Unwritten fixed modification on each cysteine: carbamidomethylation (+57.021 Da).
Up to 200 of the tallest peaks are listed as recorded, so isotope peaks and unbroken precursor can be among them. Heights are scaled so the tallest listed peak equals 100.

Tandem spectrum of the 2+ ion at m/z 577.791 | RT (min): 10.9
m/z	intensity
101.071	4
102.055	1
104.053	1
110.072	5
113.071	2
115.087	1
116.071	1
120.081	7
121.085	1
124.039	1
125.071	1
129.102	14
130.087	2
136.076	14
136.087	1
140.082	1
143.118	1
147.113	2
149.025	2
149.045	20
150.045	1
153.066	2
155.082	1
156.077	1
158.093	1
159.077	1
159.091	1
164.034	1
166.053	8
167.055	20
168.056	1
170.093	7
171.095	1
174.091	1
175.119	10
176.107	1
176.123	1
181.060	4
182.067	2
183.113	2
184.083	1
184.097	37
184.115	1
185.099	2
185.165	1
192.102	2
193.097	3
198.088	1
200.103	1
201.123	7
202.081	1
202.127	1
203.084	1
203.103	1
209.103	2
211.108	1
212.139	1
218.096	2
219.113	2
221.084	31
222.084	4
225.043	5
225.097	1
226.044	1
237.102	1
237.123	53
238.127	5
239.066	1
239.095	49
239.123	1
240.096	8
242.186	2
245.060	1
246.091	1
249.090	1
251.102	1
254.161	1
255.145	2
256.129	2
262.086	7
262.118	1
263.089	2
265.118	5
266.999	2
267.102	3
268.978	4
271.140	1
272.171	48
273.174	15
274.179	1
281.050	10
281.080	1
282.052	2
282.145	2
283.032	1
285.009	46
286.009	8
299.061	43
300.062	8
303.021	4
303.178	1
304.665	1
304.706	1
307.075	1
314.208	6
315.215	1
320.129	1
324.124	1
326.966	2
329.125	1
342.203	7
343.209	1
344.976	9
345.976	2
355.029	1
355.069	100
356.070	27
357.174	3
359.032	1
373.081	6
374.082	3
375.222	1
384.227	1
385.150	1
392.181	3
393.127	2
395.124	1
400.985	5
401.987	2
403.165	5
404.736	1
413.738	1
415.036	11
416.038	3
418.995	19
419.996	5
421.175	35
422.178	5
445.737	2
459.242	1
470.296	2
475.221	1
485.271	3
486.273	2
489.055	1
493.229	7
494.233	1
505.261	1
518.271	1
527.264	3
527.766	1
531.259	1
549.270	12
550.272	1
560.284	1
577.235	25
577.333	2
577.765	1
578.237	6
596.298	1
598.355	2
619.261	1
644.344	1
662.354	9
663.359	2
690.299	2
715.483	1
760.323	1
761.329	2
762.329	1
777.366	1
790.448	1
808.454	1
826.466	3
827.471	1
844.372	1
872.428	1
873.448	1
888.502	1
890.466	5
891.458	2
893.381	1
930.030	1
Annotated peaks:
102.055: y1-CH4SO
104.053: imm. M
136.076: imm. Y
166.053: y1
203.103: y2-CH4SO
237.123: a2
238.127: a2 13C
249.090: y2-H2O
256.129: PGT internal
265.118: b2
267.102: y2
324.124: y3
357.174: y4-CH4SO
384.227: KPGT internal
403.165: y4-H2O
413.738: y7-CH4SO++
421.175: y4
422.178: y4 13C
445.737: y7++
470.296: K[Succinyl]LK internal
475.221: b3-H2O
485.271: y5-CH4SO
486.273: y5-CH4SO 13C
493.229: b3
494.233: b3 13C
527.264: y8++
527.766: y8++ 13C
531.259: y5-H2O
549.270: y5
550.272: y5 13C
598.355: y6-CH4SO
644.344: y6-H2O
662.354: y6
663.359: y6 13C
826.466: y7-CH4SO
827.471: y7-CH4SO 13C
890.466: y7
Suggested sequence: TYK[Succinyl]LKPGTM[Oxidation] (prob. 90%)
Modified residues: succinylation on K3 and oxidation on M9
Calculated monoisotopic mass: 1153.5689 Da
Share of listed intensity explained: 21%
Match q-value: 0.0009
Protein: Protein NipSnap homolog 1 (Nipsnap1, O55125)
Protein positions: 189-197
Measured neutral mass: 1153.567 Da
Cleavage: one end was not made by the enzyme
Order taken from the database: none

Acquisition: Source organism: Mus musculus. The study asks how lysine succinylation of brain proteins changes after intracerebral hemorrhage in mice. Hemorrhage was induced by collagenase injection into the left striatum, with saline-injected sham controls. Brain tissue was taken 3 days later for label-free quantitative succinylproteomics, with three biological replicates per group. Brain tissue lysed in urea buffer with nicotinamide and trichostatin A, trypsin-digested, succinyllysine peptides enriched with antibody beads, C18 ZipTip desalting; EASY-nLC 1200 reverse-phase gradient, Q Exactive HF(-X) data-dependent HCD, label-free quantification. Sample details: strain: C57BL/6; material: brain tissue; treatment: sham (saline injection); time: 3 days after surgery; extract: succinyllysine-enriched peptides. The proteins had been digested by trypsin. Instrument: Q Exactive HF, HCD.